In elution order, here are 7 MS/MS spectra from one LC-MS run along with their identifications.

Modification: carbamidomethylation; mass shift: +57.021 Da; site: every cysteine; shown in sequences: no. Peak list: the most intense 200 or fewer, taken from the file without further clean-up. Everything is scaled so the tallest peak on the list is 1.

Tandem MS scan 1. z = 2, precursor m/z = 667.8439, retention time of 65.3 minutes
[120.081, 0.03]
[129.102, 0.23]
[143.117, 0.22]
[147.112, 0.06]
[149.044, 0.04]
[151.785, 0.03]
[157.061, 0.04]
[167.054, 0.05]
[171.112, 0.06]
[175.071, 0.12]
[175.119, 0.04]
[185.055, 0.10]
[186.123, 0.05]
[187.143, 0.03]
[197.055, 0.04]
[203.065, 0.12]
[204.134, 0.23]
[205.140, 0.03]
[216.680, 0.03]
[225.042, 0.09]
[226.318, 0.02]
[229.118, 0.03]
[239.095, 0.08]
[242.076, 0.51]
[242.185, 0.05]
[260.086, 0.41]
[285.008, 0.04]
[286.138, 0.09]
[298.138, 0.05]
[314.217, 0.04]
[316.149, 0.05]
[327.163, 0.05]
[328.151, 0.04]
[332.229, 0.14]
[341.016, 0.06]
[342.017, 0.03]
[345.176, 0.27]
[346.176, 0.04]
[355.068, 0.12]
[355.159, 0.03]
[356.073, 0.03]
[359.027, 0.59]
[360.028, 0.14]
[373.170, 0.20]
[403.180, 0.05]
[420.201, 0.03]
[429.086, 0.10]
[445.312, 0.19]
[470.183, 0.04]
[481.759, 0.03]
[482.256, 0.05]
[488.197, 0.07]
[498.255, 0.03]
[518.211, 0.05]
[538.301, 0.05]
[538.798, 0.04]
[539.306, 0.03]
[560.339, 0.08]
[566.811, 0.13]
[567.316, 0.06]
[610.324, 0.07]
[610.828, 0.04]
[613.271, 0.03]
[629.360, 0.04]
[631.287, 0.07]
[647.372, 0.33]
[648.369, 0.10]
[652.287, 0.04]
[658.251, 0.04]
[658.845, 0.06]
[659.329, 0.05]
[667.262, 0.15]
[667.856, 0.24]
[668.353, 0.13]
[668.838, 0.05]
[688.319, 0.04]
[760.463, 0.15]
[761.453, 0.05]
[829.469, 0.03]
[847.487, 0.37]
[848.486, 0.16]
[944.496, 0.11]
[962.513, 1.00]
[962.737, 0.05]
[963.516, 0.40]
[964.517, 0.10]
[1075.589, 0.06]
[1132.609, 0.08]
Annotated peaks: y1-H2O 129.102 | internal-GI-CO 143.117 | y1 147.112 | internal-GI 171.112 | a2 175.071 | b2-H2O 185.055 | y2-H2O 186.123 | b2 203.065 | y2 204.134 | internal-ID 229.118 | b3-H2O 242.076 | internal-LK 242.185 | b3 260.086 | internal-GID 286.138 | internal-IDS-H2O 298.138 | y3-H2O 314.217 | internal-IDS 316.149 | y3 332.229 | a4 345.176 | a4+i 346.176 | b4-H2O 355.159 | b4 373.170 | internal-DSLS 403.180 | y4 445.312 | b5-H2O 470.183 | y9^2 481.759 | b5 488.197 | y10^2 538.301 | y10^2+i 538.798 | y5 560.339 | y11^2 566.811 | y11^2+i 567.316 | y12^2 610.324 | y12^2+i 610.828 | y6-H2O 629.360 | y6 647.372 | y6+i 648.369 | precursor-NH3^2 659.329 | b7 688.319 | y8-H2O 829.469 | y8 847.487 | y8+i 848.486 | y9-H2O 944.496 | y9 962.513 | y9+i 963.516 | y9+2i 964.517 | y10 1075.589 | y11 1132.609
Candidate sequences: {"DSGIDSLSDLKGK": "99%"}
PTMs: none

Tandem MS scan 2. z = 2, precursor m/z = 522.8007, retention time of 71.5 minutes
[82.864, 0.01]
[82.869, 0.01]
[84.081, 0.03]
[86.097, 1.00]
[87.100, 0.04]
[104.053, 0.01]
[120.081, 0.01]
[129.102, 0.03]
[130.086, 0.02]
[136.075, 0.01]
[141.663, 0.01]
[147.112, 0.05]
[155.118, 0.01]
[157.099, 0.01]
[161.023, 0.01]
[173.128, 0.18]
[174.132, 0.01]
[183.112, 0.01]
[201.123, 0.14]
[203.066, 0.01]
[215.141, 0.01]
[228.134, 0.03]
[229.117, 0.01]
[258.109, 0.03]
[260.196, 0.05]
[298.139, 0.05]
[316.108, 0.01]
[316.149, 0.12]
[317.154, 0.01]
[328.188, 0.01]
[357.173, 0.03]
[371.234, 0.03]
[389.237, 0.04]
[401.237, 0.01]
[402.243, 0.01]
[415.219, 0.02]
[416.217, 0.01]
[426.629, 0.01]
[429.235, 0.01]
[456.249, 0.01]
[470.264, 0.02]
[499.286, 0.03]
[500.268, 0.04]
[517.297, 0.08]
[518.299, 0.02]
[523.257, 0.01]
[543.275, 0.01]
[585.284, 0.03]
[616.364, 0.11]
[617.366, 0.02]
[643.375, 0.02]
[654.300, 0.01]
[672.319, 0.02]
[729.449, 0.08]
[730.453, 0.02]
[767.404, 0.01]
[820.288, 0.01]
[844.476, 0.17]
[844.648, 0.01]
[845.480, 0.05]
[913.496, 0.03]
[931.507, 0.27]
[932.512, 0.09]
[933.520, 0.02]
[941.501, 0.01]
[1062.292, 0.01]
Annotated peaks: immonium K-NH3 84.081 | immonium L/I 86.097 | immonium L/I+i 87.100 | y1-H2O 129.102 | y1-NH3 130.086 | y1 147.112 | a2 173.128 | a2+i 174.132 | b2-H2O 183.112 | b2 201.123 | internal-SD 203.066 | internal-VQ 228.134 | internal-DL 229.117 | internal-QE 258.109 | y2 260.196 | b3-H2O 298.139 | b3 316.149 | b3+i 317.154 | internal-DLV 328.188 | y3 389.237 | a4 401.237 | internal-SDLV 415.219 | b4 429.235 | y4-H2O 499.286 | y4-NH3 500.268 | y4 517.297 | y4+i 518.299 | y5 616.364 | y5+i 617.366 | y6 729.449 | y6+i 730.453 | y7 844.476 | y7+i 845.480 | y8-H2O 913.496 | y8 931.507 | y8+i 932.512 | y8+2i 933.520
Candidate sequences: {"ISDLVQEIK": "99%"}
PTMs: none

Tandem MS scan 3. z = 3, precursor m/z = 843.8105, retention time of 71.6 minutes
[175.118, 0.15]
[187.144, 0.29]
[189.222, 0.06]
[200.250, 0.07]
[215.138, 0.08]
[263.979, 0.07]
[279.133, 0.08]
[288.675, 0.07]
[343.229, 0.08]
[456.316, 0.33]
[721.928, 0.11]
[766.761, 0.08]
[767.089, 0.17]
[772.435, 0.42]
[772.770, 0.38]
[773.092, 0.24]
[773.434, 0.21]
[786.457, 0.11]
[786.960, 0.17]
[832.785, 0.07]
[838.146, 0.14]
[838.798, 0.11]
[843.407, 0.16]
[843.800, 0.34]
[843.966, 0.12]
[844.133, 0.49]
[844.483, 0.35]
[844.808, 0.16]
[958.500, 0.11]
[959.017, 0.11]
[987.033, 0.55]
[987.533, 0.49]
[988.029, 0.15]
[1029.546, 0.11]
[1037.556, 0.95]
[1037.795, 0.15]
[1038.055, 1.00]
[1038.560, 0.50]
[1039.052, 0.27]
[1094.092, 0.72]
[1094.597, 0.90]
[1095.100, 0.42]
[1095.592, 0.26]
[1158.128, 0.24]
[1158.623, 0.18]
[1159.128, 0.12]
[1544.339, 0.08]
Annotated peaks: y1 175.118 | a2 187.144 | b2 215.138 | b3 343.229 | b4 456.316 | y12^2 721.928 | y13^2 786.457 | y13^2+i 786.960 | precursor-NH3^3 838.146 | b9 958.500 | y17^2 987.033 | y17^2+i 987.533 | y17^2+2i 988.029 | y18^2 1037.556 | y18^2+i 1038.055 | y18^2+2i 1038.560 | y19^2 1094.092 | y19^2+i 1094.597 | y19^2+2i 1095.100 | y19^2+3i 1095.592 | y20^2 1158.128 | y20^2+i 1158.623 | y20^2+2i 1159.128
Candidate sequences: {"TLKLTGTQDEYGRPVLLLNNKR": "90%"}
PTMs: none

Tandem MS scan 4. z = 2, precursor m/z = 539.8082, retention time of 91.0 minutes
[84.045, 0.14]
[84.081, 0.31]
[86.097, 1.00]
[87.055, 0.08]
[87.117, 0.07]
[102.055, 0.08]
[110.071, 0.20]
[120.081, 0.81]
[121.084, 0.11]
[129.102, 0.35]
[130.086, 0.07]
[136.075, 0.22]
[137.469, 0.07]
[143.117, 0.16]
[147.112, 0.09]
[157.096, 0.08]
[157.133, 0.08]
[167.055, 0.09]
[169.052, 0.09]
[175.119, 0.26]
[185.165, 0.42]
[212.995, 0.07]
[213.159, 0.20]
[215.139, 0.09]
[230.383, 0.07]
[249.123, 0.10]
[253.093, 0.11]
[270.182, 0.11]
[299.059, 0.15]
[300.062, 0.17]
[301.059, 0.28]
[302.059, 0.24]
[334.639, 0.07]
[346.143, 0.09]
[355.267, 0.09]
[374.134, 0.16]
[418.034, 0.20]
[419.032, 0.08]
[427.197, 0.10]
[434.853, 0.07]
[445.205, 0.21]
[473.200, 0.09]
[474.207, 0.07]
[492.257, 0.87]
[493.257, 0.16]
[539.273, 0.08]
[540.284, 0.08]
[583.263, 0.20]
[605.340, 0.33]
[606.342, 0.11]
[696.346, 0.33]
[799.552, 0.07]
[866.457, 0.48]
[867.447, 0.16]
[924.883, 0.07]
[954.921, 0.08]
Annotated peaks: immonium L/I 86.097 | immonium N 87.055 | immonium Y 136.075 | y1 175.119 | a2 185.165 | b2 213.159 | b3 270.182 | y4 583.263 | y5 696.346 | y7 866.457
Candidate sequences: {"VLGIIYMNR": "99%"}
PTMs: none

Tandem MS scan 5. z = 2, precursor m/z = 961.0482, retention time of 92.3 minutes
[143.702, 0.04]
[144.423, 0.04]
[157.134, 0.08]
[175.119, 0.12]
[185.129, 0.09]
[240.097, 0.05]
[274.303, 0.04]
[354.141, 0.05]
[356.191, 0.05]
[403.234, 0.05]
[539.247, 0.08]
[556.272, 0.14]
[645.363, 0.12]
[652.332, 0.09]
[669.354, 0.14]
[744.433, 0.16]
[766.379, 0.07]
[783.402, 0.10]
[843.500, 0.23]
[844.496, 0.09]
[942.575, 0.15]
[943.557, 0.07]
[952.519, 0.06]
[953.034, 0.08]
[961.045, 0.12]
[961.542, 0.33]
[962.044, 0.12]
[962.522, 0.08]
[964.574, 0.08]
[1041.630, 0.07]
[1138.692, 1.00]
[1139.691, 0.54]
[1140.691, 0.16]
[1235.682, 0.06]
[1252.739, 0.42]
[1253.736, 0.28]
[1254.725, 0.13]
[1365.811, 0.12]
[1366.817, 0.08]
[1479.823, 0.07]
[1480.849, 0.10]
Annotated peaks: a2 157.134 | y1 175.119 | b2 185.129 | internal-QNL 356.191 | y3 403.234 | b5-NH3 539.247 | b5 556.272 | y5 645.363 | b6-NH3 652.332 | b6 669.354 | y6 744.433 | b7-NH3 766.379 | b7 783.402 | y7 843.500 | y7+i 844.496 | y8 942.575 | precursor-NH3^2 952.519 | precursor^2 961.045 | y9 1041.630 | y10 1138.692 | y10+i 1139.691 | y10+2i 1140.691 | y11 1252.739 | y11+i 1253.736 | y12 1365.811 | y12+i 1366.817
Candidate sequences: {"ALEQNLNPVVVVNKIDR": "99%"}
PTMs: none

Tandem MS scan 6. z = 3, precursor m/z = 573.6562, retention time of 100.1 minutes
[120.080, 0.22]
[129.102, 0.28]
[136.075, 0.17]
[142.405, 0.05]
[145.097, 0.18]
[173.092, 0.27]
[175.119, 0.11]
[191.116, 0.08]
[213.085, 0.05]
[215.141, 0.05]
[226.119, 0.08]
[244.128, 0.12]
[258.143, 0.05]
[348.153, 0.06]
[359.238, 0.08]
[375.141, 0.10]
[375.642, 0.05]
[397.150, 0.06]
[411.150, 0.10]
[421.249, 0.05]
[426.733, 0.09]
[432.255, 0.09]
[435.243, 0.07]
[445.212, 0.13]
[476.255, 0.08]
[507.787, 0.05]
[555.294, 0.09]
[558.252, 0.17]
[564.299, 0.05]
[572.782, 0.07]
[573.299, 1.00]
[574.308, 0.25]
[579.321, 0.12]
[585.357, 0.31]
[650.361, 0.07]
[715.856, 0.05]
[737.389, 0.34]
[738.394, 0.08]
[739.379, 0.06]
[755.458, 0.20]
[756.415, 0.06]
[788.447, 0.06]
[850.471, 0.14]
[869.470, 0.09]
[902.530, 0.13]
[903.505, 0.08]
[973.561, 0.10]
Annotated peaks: immonium F 120.080 | y1 175.119 | internal-SAV 258.143 | b7-NH3^2 426.733 | y4 432.255 | b7^2 435.243 | y5 579.321 | y6 650.361 | y7 737.389 | y7+i 738.394 | b6-NH3 739.379 | y8 850.471 | b7 869.470
Candidate sequences: {"KRDLNELLSAFSAVR": "90%"}
PTMs: none

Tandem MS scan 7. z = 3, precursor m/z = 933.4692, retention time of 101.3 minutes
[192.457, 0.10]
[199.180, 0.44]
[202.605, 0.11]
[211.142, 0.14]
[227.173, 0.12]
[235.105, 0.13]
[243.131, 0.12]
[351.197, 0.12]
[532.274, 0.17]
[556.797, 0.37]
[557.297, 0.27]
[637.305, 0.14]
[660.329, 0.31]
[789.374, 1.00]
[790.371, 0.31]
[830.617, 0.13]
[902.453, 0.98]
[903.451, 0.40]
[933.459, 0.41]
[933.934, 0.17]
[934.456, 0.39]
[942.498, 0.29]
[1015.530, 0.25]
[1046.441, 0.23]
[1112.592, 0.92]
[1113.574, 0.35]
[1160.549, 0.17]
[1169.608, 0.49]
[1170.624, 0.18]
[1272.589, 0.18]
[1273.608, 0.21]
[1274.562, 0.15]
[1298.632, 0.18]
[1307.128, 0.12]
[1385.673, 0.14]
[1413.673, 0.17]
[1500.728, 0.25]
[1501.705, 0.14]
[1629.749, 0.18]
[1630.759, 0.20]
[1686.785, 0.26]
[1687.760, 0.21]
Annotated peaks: a2 199.180 | internal-PI 211.142 | b2 227.173 | internal-IE 243.131 | y4 532.274 | y9^2 556.797 | y9^2+i 557.297 | y5 660.329 | y6 789.374 | y6+i 790.371 | y7 902.453 | y7+i 903.451 | precursor^3 933.459 | b9 942.498 | y8 1015.530 | y9 1112.592 | y10 1169.608 | y11 1298.632 | b13 1385.673 | y12 1413.673 | b14 1500.728 | b15 1629.749 | b15+i 1630.759 | b16 1686.785
Candidate sequences: {"LIGATSHYVTNDLDEGPIIEQDIER": "90%"}
PTMs: none

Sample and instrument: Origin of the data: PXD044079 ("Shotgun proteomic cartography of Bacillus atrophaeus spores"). The sample material stems from Bacillus atrophaeus ATCC 9372. The proteins underwent trypsin digestion. Mass spectrometer used: Q Exactive HF.